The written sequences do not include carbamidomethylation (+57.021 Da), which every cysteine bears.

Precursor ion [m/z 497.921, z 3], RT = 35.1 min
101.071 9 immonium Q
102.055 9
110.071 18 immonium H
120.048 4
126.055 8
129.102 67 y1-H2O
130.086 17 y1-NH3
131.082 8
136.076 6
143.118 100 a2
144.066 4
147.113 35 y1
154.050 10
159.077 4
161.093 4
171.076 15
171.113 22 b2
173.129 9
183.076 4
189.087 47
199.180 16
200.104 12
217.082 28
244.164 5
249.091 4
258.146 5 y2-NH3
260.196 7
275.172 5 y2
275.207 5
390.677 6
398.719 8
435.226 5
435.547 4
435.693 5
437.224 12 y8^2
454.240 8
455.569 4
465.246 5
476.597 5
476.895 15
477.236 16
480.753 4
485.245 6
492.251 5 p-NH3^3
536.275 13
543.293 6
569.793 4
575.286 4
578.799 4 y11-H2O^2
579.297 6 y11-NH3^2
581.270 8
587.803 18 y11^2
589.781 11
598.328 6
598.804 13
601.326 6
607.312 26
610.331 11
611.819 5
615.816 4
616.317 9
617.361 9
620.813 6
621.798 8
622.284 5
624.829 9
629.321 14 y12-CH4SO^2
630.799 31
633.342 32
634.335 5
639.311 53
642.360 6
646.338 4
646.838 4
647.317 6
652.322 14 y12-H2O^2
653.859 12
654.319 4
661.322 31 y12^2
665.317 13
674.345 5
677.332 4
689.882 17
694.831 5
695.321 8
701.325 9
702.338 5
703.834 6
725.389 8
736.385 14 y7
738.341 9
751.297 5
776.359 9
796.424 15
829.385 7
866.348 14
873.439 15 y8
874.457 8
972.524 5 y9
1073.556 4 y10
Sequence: GLM[Oxidation]TTVHSTTATQK, 99%
Mods: oxidation on M3 | Calculated monoisotopic mass: 1490.7399 Da | Matched intensity: 35% | Backbone bonds with an ion: 8 of 13 | Cleavage: one end was not made by the enzyme

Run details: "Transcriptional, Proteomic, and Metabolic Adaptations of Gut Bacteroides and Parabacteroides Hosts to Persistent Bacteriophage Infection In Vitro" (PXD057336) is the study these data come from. The proteins had been digested by trypsin. Fragment spectra were generated by HCD and measured on Orbitrap Exploris 480.